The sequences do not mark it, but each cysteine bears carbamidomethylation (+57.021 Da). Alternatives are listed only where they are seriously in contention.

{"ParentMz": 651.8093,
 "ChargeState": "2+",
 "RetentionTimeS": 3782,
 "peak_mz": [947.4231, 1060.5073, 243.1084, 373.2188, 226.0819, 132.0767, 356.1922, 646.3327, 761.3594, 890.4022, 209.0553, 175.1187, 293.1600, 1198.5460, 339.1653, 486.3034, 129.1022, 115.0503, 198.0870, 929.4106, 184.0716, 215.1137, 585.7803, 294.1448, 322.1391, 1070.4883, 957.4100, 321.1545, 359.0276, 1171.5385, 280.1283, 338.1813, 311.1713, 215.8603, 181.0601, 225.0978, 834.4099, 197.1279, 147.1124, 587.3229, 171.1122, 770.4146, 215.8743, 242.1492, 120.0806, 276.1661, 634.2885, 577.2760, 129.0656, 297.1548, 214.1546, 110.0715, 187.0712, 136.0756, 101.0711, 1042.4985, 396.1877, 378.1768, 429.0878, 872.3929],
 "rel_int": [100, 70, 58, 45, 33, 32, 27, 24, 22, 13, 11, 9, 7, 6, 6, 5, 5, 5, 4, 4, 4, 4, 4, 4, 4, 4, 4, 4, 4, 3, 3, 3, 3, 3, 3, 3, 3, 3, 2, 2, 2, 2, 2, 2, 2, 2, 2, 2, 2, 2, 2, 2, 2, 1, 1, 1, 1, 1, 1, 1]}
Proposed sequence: NQLGEDCIPTR
Est. probability: 0.99
Alternatives: n/a
Modifications: only the fixed ones
Formula: C52H87N17O20S
Precursor mass error: +0.5 ppm
Measured neutral mass: 1301.604 Da
Order not shown by the fragments: N1-Q2
Peak annotations: y8 = 947.42; y9 = 1060.51; b2 = 243.11; y3 = 373.22; b2-NH3 = 226.08; b3 = 356.19; y5 = 646.33; y6 = 761.36; y7 = 890.40; y1 = 175.12; b3-NH3 = 339.17; y4 = 486.30; y8-H2O = 929.41; a2 = 215.11; y10-H2O(2+) = 585.78; y10-NH3 = 1171.54; b3-H2O = 338.18; b2-H2O = 225.10; int. LG = 171.11; int. QL = 242.15; y2 = 276.17; int. QL-CO = 214.15; int. GE = 187.07; immonium Q = 101.07; y9-H2O = 1042.50; b4-NH3 = 396.19; y7-H2O = 872.39

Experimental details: For digestion, trypsin was used.